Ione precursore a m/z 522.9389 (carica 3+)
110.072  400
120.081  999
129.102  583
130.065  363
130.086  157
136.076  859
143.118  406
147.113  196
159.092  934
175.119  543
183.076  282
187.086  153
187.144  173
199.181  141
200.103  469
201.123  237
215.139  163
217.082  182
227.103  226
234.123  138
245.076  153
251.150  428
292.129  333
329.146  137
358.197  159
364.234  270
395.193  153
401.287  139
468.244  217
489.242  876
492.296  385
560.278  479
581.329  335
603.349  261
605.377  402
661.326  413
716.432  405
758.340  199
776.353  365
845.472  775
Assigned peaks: {"175.119": "y1 +R", "489.242": "y4 +GQE", "560.278": "y5 +A", "661.326": "y6 +T", "776.353": "y7 +D", "251.150": "b2 +IH", "364.234": "b3 +L", "492.296": "b4 +Q", "605.377": "b5 +L", "758.340": "y7-18", "110.072": "imm. H", "159.092": "imm. W"}
ID: IHLQLWDTAGQER
Estimated probability: 99%
Modified residues: none
Molecular formula: C69H107N21O21
Calculated mass: 1565.7950 Da
Mass error: -0.1 ppm
Matched intensity: 39%
Bond coverage: 9 of 12
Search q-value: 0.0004
Measured neutral mass: 1565.795 Da
Order taken from the database: I1-H2, G10-E12

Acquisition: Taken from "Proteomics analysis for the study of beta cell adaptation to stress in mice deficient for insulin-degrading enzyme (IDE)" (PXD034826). The sample was obtained from Mus musculus. Sample conditions: strain: NOD; material: pancreatic islets. The digestion used trypsin. MS instrument: timsTOF. Multiply charged fragments may be listed at their singly charged m/z, since the data were charge-deconvoluted.